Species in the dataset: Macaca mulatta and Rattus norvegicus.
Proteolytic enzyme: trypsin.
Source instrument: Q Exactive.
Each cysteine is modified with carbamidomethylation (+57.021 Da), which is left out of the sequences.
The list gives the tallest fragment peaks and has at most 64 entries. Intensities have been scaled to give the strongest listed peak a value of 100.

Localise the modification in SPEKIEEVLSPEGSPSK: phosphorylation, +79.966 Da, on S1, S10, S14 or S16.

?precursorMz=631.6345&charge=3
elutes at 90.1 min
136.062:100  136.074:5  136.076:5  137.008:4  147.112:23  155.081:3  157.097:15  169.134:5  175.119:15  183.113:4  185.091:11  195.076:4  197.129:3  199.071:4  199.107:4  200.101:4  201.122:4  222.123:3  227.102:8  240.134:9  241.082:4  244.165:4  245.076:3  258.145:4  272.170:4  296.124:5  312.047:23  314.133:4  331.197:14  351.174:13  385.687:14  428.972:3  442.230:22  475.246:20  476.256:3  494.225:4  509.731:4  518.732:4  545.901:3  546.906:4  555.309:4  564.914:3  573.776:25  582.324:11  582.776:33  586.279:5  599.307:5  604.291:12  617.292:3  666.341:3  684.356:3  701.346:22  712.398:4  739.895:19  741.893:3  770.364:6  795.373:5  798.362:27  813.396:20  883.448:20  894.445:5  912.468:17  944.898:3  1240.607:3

y7++ at 351.174, y5 at 475.246 and y7 at 701.346 can be explained by S10 but not by S14. S10, not S16, is consistent with y3 at 331.197, y5 at 475.246 and y7 at 701.346. The assignment to S10 agrees with b2 at 185.091, b7 at 813.396 and b8 at 912.468, while the assignment to S1 does not. The peptide is SPEKIEEVLS[+79.9663]PEGSPSK; the site is S10.

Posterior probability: 99%
Peak labels: 147.112 y1, 442.230 b4, 701.346 y7, 883.448 y9-H3PO4, 813.396 b7, 475.246 y5, 912.468 b8, 157.097 a2, 331.197 y3, 385.687 y8-H3PO4++, 351.174 y7++, 604.291 y6, 185.091 b2, 240.134 internal EK-H2O, 227.102 internal PE, 770.364 y8-H3PO4, 586.279 y6-H2O, 296.124 b3-H2O, 894.445 b8-H2O, 258.145 internal EK, 199.107 internal PE-CO, 555.309 b5, 314.133 b3, 1240.607 y12-H3PO4, 684.356 b6, 666.341 b6-H2O